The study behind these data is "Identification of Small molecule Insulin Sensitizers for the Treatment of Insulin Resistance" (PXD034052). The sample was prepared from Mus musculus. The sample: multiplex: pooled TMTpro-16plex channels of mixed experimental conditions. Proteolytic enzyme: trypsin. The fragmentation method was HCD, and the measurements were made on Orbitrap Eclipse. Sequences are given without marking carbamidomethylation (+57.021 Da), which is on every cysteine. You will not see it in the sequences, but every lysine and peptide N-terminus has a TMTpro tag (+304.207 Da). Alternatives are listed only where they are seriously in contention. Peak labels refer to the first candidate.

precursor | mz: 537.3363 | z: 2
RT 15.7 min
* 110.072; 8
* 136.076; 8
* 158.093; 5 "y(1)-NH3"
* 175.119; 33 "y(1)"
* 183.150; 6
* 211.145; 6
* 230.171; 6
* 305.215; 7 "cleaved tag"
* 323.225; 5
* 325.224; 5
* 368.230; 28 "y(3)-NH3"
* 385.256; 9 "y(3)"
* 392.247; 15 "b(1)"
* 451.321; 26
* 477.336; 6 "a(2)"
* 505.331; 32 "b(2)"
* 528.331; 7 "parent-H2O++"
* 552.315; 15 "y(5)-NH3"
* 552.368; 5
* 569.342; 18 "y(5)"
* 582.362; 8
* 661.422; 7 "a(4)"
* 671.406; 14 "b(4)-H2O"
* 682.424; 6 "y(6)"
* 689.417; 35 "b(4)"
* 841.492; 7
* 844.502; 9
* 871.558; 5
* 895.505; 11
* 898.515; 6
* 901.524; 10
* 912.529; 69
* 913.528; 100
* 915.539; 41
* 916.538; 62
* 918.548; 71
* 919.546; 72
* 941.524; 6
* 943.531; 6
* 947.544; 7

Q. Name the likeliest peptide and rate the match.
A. SLPSPLR
Conf.: 90%
Next best: SLPSPIR (5%)
The I/L forms fit the peaks equally well.